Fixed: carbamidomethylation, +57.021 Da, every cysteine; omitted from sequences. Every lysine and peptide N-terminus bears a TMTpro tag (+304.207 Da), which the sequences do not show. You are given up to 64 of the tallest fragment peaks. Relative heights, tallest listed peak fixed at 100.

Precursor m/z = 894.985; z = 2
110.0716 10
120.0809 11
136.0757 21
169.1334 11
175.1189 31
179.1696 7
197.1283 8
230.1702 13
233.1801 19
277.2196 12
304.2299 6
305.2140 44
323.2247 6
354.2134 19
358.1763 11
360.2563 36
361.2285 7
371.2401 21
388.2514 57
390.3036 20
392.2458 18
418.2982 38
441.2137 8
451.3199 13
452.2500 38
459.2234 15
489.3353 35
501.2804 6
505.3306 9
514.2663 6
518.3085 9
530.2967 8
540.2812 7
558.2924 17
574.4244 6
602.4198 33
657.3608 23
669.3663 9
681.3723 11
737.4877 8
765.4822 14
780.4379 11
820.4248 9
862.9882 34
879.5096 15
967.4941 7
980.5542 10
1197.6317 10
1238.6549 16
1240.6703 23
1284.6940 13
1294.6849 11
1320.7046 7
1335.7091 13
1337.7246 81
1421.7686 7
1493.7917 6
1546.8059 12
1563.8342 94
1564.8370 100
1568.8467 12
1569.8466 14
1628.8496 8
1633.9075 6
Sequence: M(ox)PPYTVVYFPVR
Match confidence: confident
Calculated monoisotopic mass: 1787.9605 Da | Intensity explained: 38% | Cleavages seen: 9 of 11 | Protein: Glutathione S-transferase P (GSTP1, P09211) | Species: Homo sapiens | Precursor neutral mass: 1787.955 Da | Order taken from the database: P3-Y4, P10-V11
Marked peaks:
110.0716 10 none
120.0809 11 imm F
136.0757 21 imm Y
169.1334 11 none
175.1189 31 y1
179.1696 7 none
197.1283 8 none
230.1702 13 none
233.1801 19 none
277.2196 12 none
304.2299 6 none
305.2140 44 whole tag
323.2247 6 none
354.2134 19 y3-NH3
358.1763 11 internal PPY
360.2563 36 none
361.2285 7 none
371.2401 21 y3
388.2514 57 none
390.3036 20 none
392.2458 18 none
418.2982 38 none
441.2137 8 none
451.3199 13 none
452.2500 38 b1
459.2234 15 internal PPYT
489.3353 35 none
501.2804 6 y4-NH3
505.3306 9 none
514.2663 6 none
518.3085 9 y4
530.2967 8 none
540.2812 7 none
558.2924 17 internal PPYTV
574.4244 6 none
602.4198 33 none
657.3608 23 internal PPYTVV
669.3663 9 y11++
681.3723 11 y5
737.4877 8 none
765.4822 14 none
780.4379 11 y6
820.4248 9 none
862.9882 34 precursor-CH4SO++
879.5096 15 y7
967.4941 7 none
980.5542 10 y8
1197.6317 10 none
1238.6549 16 none
1240.6703 23 y10
1284.6940 13 none
1294.6849 11 none
1320.7046 7 y11-NH3
1335.7091 13 none
1337.7246 81 y11
1421.7686 7 none
1493.7917 6 none
1546.8059 12 none
1563.8342 94 none
1564.8370 100 none
1568.8467 12 none
1569.8466 14 none
1628.8496 8 none
1633.9075 6 none

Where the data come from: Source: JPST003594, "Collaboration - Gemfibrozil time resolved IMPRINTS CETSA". Source organism: Homo sapiens. Sample conditions: strain: PC3; fraction: 17. Protein cleavage by trypsin. Acquisition: HCD on Q Exactive.